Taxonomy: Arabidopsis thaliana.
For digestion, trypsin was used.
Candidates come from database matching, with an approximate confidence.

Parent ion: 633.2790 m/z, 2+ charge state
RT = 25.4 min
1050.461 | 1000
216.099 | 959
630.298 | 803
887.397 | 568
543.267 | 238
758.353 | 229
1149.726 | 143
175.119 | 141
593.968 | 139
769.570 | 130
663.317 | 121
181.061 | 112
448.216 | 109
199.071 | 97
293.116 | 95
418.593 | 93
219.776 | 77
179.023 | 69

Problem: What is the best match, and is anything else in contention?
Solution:
1. SQYEQSGSSHR (prob. 99%)

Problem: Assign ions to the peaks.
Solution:
- 1050.461: y(9)
- 216.099: b(2)
- 630.298: y(6)
- 887.397: y(8)
- 543.267: y(5)
- 758.353: y(7)
- 175.119: y(1)
- 199.071: b(2)-NH3
- 293.116: int YE

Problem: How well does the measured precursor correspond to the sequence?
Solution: The m/z calculates to 633.2789, so the error is +0.2 ppm.

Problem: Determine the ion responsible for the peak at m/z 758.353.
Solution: m/z 758.353 is labelled y(7), which refers to the last 7 residues (QSGSSHR), charge 1+.

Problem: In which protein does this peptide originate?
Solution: Uncharacterized protein F14P22.230 (F14P22.230, Q9M2F3), residues 510 to 520; the same sequence is also encoded elsewhere (other genes: 3).

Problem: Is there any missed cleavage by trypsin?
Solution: None present.